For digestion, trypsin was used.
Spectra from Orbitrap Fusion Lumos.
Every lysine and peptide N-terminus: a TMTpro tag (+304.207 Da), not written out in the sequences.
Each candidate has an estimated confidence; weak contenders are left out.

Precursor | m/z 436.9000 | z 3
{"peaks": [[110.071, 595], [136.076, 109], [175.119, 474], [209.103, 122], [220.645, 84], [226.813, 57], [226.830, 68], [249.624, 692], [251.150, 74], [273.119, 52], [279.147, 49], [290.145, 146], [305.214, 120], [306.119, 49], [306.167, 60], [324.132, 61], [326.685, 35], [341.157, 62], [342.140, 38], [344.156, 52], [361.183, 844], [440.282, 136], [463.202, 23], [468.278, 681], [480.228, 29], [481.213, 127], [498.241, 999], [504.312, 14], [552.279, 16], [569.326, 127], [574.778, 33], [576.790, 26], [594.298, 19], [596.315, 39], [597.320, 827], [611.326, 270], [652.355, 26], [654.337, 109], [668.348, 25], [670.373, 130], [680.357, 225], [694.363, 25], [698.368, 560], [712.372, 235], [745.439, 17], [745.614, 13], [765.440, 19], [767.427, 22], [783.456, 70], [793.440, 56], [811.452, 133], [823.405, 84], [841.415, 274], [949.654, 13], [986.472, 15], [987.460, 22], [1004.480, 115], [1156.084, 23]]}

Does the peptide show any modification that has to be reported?
No, there is none to report.

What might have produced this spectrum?
YETLHADR (very high)

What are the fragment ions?
ion	m/z
Imm-H	110.071
Imm-Y	136.076
y1	175.119
internal HA	209.103
y4++	249.624
internal LH	251.150
y2-NH3	273.119
y2	290.145
tag ion	305.214
y5++	306.167
internal HAD	324.132
y3-NH3	344.156
y3	361.183
a1	440.282
b1	468.278
y4-H2O	480.228
y4-NH3	481.213
y4	498.241
a2	569.326
y5-NH3	594.298
b2	597.320
y5	611.326
a3	670.373
b3-H2O	680.357
y6-H2O	694.363
b3	698.368
y6	712.372
a4	783.456
b4-H2O	793.440
b4	811.452
y7-H2O	823.405
y7	841.415

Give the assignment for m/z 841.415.
The peak at m/z 841.415 is the ion y7, which here means the last 7 residues (ETLHADR), charge 1+.

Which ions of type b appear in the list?
b1, b2, b3 and b4.

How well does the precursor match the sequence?
Against the calculated m/z of 436.9004, the error is -1.0 ppm.

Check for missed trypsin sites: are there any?
Missed sites: 0.